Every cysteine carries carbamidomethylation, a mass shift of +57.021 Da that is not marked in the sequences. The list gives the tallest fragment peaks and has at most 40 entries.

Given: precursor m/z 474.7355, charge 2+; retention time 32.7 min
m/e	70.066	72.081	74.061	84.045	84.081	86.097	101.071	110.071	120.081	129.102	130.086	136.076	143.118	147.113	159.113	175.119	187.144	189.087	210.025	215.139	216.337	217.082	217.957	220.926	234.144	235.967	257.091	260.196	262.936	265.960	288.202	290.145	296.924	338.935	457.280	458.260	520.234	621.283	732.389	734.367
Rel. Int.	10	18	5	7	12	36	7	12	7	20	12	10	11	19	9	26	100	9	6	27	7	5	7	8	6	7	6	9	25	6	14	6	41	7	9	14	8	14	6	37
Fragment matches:
y1: 175.12
y2: 288.20
y6: 732.39
b2: 217.08
a2: 189.09
V immonium: 72.08
T immonium: 74.06
E-H2O immonium: 84.05
L/I immonium: 86.10
Peptide call: SEDEVTLR
Estimated confidence: 90%
Lower-ranked matches: none in contention
Mods: none
Elemental formula: C38H65N11O17
Calculated monoisotopic mass: 947.4560 Da
Intensity explained: 21%
Order not shown by the fragments: S1-E2, D3-T6

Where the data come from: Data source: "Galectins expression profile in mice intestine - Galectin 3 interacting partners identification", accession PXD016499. The sample under study is from Mus musculus. Conditions of this sample: strain: C57BL/6; material: jejunum enterocytes. For digestion, trypsin was used. The method of fragmentation was HCD.